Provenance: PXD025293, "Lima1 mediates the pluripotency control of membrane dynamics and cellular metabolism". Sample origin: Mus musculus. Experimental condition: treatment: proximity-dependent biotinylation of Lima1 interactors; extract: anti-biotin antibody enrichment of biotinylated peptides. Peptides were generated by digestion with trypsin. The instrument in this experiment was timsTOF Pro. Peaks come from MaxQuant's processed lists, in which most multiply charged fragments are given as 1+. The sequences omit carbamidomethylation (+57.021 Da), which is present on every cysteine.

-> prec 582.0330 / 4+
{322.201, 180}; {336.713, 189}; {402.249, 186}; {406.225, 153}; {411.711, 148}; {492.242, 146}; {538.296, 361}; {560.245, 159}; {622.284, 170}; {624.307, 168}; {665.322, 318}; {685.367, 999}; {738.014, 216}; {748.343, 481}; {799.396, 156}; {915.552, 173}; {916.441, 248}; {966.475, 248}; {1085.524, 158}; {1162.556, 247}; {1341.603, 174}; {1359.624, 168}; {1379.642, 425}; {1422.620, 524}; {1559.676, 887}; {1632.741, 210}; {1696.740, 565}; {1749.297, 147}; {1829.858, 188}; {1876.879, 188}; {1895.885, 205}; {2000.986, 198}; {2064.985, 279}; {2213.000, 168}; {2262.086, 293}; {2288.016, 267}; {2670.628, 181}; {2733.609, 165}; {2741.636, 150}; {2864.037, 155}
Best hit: LM(ox)AVVVHHGDM(ox)HSGHFVTYR
Assignment confidence: almost certain, 99%
Other contenders: nothing close
Mods: oxidation on M2 and oxidation on M11; Molecular formula: C102H153N31O28S2; Theoretical neutral mass: 2324.0943 Da; Precursor error: +3.7 ppm; Bonds covered: 10 of 19; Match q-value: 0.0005; Protein match: Ubiquitin carboxyl-terminal hydrolase 30 (Usp30, Q3UN04); Residues: 438-457; Organism: Mus musculus; Order not fixed by the main ion series: G9-H12, S13-G14, V17-R20
Identified fragments: y4 (538.30), y5 +F (685.37), y6²⁺ +H (411.71), y8 +SG (966.48), y12 (1422.62), y13 +H (1559.68), y14 +H (1696.74), y17³⁺ +VVV (665.32), y18 +A (2064.99), y19³⁺ +M(ox) (738.01), b12 (1359.62), y9-H2O (1085.52), y14-CH4SO (1632.74), y16-H2O (1876.88), y18-CH4SO (2000.99), b12-H2O (1341.60)